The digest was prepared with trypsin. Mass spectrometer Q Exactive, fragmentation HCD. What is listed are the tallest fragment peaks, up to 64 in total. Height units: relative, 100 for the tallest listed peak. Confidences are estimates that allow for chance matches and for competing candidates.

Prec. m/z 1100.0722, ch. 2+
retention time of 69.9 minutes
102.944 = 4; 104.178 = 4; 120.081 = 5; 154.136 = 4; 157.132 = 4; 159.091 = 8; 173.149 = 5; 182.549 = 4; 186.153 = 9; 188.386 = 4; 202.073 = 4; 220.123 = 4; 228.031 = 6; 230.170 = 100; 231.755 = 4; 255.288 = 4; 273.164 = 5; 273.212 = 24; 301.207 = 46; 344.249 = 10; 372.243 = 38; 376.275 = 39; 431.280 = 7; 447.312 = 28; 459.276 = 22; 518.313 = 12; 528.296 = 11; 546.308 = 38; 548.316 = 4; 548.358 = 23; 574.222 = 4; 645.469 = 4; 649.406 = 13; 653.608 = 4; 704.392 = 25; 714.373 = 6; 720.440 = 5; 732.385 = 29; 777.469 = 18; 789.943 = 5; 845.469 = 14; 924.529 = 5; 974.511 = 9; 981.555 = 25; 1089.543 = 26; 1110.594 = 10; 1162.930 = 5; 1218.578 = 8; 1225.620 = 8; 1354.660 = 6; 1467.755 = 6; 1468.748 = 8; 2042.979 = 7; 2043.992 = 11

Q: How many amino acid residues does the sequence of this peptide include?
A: 17 residues long.

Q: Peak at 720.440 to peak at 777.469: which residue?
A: The gap comes to 57.029. The residue that fits is glycine (G), residue mass 57.021.

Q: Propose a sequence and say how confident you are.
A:
* (+229.16)-AASSWLEDEGFGATTAK(+229.16), very strong

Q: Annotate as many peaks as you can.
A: y(1) = 376.28; y(2) = 447.31; y(3) = 548.36; y(4) = 649.41; y(5) = 720.44; y(6) = 777.47; y(7) = 924.53; y(8) = 981.56; y(9) = 1110.59; y(10) = 1225.62; y(11) = 1354.66; y(12) = 1467.76; b(1) = 301.21; b(2) = 372.24; b(3) = 459.28; b(4) = 546.31; b(5) = 732.39; b(6) = 845.47; b(7) = 974.51; b(8) = 1089.54; b(9) = 1218.58; b(4)-18 = 528.30; b(5)-18 = 714.37; a(1) = 273.21; a(2) = 344.25; a(3) = 431.28; a(4) = 518.31; a(5) = 704.39; F immonium = 120.08; W immonium = 159.09; tag ion = 230.17; y(12) isotope = 1468.75